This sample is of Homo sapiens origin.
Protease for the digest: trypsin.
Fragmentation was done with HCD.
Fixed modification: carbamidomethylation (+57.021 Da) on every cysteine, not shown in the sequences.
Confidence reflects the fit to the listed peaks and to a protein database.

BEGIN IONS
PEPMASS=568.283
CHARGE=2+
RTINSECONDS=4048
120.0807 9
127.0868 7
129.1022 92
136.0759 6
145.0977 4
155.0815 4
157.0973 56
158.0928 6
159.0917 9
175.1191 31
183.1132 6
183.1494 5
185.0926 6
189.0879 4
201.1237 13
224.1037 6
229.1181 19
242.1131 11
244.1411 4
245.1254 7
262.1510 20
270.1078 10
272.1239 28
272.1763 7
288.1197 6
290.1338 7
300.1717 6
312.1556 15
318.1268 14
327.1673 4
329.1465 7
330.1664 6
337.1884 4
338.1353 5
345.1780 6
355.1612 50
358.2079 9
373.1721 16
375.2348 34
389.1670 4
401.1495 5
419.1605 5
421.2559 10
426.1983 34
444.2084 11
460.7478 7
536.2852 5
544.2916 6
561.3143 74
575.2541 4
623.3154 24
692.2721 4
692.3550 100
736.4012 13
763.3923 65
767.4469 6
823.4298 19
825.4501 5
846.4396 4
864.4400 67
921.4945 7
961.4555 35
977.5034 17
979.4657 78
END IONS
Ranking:
#1 [Carbamyl]-LDTAMWLSR, 99%
Calculated mass: 1134.5492 Da
Share of listed intensity explained: 76%
Bond coverage: 8 of 8
Marked peaks: a1 (129.1022), b1 (157.0973), y1-17 (158.0928), W immonium (159.0917), y1 (175.1191), internal LS-18 (183.1132), internal LS (201.1237), y2-18 (244.1411), y2-17 (245.1254), y2 (262.1510), internal DTA-18 (270.1078), b2 (272.1239), internal WL-28 (272.1763), internal DTA (288.1197), internal MW-28 (290.1338), internal WL (300.1717), internal MW (318.1268), a3 (345.1780), b3-18 (355.1612), y3-17 (358.2079), b3 (373.1721), y3 (375.2348), internal AMW (389.1670), internal DTAM (419.1605), b4-18 (426.1983), b4 (444.2084), y4-17 (544.2916), y4 (561.3143), b5 (575.2541), y5 (692.3550), y6 (763.3923), y7 (864.4400), y8 (979.4657)